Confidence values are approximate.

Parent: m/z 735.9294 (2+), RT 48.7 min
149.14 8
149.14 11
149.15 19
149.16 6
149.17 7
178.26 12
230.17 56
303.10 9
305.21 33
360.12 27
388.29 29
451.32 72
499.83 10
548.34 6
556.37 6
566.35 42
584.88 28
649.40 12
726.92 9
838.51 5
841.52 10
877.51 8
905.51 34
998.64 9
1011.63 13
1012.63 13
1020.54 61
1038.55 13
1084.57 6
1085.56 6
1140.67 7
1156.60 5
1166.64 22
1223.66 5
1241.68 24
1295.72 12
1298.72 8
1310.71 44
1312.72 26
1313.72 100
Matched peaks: [(303.10, "b2"), (305.21, "cleaved tag"), (360.12, "b3"), (451.32, "y1"), (548.34, "y2-H2O"), (556.37, "y4²⁺"), (566.35, "y2"), (584.88, "y5²⁺"), (649.40, "y6²⁺"), (726.92, "prec-H2O²⁺"), (877.51, "a5"), (905.51, "b5"), (998.64, "y3"), (1020.54, "b6")]
Sequences that fit:
1) [Acetyl]-MEGLK[TMTpro]DK[TMTpro] (0.99)
Mods: acetylation on the N-terminus, a TMTpro tag on K5 and a TMTpro tag on K7
Calculated monoisotopic mass: 1469.8409 Da
Error: +2.3 ppm
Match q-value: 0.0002
Neutral mass: 1469.844 Da
Stretches of unproven order: none

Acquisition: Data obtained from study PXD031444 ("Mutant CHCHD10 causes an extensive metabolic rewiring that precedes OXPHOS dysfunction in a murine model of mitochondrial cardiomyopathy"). Sample species: Mus musculus. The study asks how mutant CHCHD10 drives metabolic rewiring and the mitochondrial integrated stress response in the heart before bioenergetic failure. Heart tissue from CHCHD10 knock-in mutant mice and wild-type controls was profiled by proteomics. The sample: material: heart. The digesting enzyme was trypsin. How were the spectra acquired? On Orbitrap Fusion Lumos, using HCD.